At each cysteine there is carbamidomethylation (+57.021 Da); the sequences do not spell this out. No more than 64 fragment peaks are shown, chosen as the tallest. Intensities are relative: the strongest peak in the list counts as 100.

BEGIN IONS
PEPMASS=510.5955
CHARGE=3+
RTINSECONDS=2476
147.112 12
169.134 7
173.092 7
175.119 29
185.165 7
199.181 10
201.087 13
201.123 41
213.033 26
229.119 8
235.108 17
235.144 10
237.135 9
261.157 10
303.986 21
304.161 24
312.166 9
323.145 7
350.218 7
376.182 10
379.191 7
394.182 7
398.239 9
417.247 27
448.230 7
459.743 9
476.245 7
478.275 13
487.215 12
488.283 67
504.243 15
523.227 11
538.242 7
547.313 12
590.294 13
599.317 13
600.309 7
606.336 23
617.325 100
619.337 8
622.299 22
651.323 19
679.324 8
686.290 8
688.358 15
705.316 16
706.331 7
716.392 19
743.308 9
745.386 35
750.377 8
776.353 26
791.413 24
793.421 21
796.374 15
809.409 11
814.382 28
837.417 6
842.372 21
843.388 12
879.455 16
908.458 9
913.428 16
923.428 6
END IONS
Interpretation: TNHQGIYVLQDNK
Posterior probability: 0.99
Formula: C66H104N20O22 | Theoretical neutral mass: 1528.7634 Da | Precursor mass error: +0.8 ppm | Matched intensity: 28% | Backbone bonds with an ion: 8 of 12 | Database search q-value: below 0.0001 | Taxon: Bos taurus
Fragment annotation: y1 (147.112), y2 (261.157), int. HQG (323.145), y3 (376.182), b8-18^2+ (448.230), y4-17 (487.215), y4 (504.243), b5 (538.242), y5-18 (599.317), y5 (617.325), b6 (651.323), y6 (716.392), b7-18 (796.374), b7 (814.382), y7 (879.455)
Probably co-isolated: VGGHAAEYGAEALER (3+, m/z 510.58): y1 (175.119), y2 (304.161), y3 (417.247), y4 (488.283), y6 (688.358), y7 (745.386)

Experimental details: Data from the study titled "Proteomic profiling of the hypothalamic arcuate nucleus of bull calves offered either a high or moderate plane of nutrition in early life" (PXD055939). Sample organism: Bos taurus. Conditions of this sample: material: hypothalamic arcuate nucleus. The peptides result from digestion with trypsin. The instrument in this experiment was Q Exactive HF; ions were fragmented by HCD.